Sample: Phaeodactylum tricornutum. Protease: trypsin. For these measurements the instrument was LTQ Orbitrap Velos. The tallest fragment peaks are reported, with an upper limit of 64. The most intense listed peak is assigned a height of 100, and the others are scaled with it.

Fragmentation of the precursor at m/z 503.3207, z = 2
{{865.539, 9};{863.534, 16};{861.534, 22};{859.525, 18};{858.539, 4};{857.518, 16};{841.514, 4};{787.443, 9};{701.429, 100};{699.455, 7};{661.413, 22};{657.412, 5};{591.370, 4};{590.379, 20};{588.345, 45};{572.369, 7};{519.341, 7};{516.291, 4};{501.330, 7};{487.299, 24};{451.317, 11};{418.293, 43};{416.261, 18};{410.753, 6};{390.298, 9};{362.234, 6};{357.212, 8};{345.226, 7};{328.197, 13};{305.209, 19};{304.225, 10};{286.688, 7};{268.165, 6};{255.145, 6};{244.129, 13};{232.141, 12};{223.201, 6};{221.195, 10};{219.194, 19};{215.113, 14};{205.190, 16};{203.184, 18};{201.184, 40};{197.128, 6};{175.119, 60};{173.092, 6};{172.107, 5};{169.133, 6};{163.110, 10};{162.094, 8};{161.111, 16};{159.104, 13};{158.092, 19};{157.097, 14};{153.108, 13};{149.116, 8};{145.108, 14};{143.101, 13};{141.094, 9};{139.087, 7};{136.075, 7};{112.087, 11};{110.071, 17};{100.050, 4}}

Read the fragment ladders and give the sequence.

The precursor's neutral mass is 1004.627 Da, given m/z 503.3207 and charge 2+.

Beginning at water plus a proton (19.018), read the y ions from the C-terminus:
y1 175.119: +156.101 = R
y2 232.141: +57.022 = G
y3 345.226: +113.085 = L/I
y4 416.261: +71.035 = A
y5 487.299: +71.038 = A
y6 588.345: +101.046 = T
What remains between the final y ion and the whole peptide (MH+)? 417.29 = L/I with the terminal +304.21

Here is the b series, read from the N-terminus and starting from a proton (1.007):
b1 418.293: +417.286 = L/I with the terminal +304.21
b2 519.341: +101.048 = T
b3 590.379: +71.038 = A
b4 661.413: +71.034 = A
End of the b ladder to MH+ - H2O: 326.21 = an unread stretch

The matching peptide is [iTRAQ8plex]-LTAALGR; 1004.629 Da is its calculated mass. Note that the steps do not separate L from I.

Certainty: 99%
Peak assignments:
- y1, 175.12
- y2, 232.14
- y3, 345.23
- y4, 416.26
- y5, 487.30
- y6, 588.35
- b1, 418.29
- b2, 519.34
- b3, 590.38
- b4, 661.41
- y1-17, 158.09
- y2-17, 215.11
- y3-17, 328.20
- b2-18, 501.33
- b3-18, 572.37
- a1, 390.30
- int(TAA), 244.13
- int(TAAL), 357.21
- Imm-R-17, 112.09